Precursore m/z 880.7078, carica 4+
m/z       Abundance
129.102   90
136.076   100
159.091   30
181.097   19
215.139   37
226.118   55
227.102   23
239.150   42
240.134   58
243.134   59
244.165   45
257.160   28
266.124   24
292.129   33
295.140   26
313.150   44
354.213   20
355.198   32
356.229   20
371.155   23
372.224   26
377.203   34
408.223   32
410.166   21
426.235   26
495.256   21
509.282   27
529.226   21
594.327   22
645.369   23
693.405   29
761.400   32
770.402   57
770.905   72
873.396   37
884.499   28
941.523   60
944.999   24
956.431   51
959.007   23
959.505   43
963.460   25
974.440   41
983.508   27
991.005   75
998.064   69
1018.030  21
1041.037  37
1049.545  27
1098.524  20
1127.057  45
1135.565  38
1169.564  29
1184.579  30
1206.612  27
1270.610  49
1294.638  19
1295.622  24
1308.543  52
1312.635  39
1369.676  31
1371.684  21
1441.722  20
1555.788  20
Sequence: (pyro)-QSATGTKTDTPIQKVPQSISVVTAEEM(ox)ALHQPK [very strong]
Molecular formula: C151H251N41O53S
Theoretical neutral mass: 3518.7927 Da
Bonds covered: 16 of 32
Protein: Ferrichrome outer membrane transporter/phage receptor (fhuA, P06971)
Position in protein: 65-97
Neutral mass: 3518.802 Da
Annotation: 129.102 is y1-H2O, 244.165 is y2, 295.140 is internal-PQS-H2O, 313.150 is internal-PQS, 354.213 is y3-H2O, 355.198 is y3-NH3, 356.229 is internal-QKV, 371.155 is b4, 372.224 is y3, 410.166 is b5-H2O, 426.235 is internal-PQSI, 509.282 is y4, 529.226 is b6, 693.405 is y6, 761.400 is b15-H2O^2, 770.402 is b15^2, 770.905 is b15^2+i, 873.396 is b9, 956.431 is b10-H2O, 959.007 is y18-CH4SO^2, 959.505 is y18-CH4SO^2+i, 974.440 is b10, 991.005 is y18^2, 1098.524 is y9, 1169.564 is y10, 1184.579 is b12, 1206.612 is y11-CH4SO, 1270.610 is y11, 1294.638 is b13-H2O, 1295.622 is b13-NH3, 1312.635 is b13, 1369.676 is y12, 1555.788 is y14

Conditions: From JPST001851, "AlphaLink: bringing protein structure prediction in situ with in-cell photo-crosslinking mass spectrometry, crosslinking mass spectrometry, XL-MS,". In terms of species, the sample is from Escherichia coli. Photo-leucine labelled E. coli UV-crosslinked in cells; membrane enrichment, SDS-PAGE in-gel trypsin digestion, SCX then SEC fractionation; C18 nanoLC on Orbitrap Fusion Lumos, DDA, decision-tree HCD, Orbitrap MS2. Recorded for this sample: run type: fraction series; strain: K12; material: cells; treatment: photo-leucine labelling and in-cell UV crosslinking; dose: 0.75 mM photo-leucine; time: 22 h growth; medium: M9 minimal medium with 0.2% glucose; extract: membrane fraction, crosslinked peptides enriched by SCX and SEC; fraction: SCX20_SEC6. Proteins were digested with trypsin. Data were collected on Orbitrap Fusion Lumos.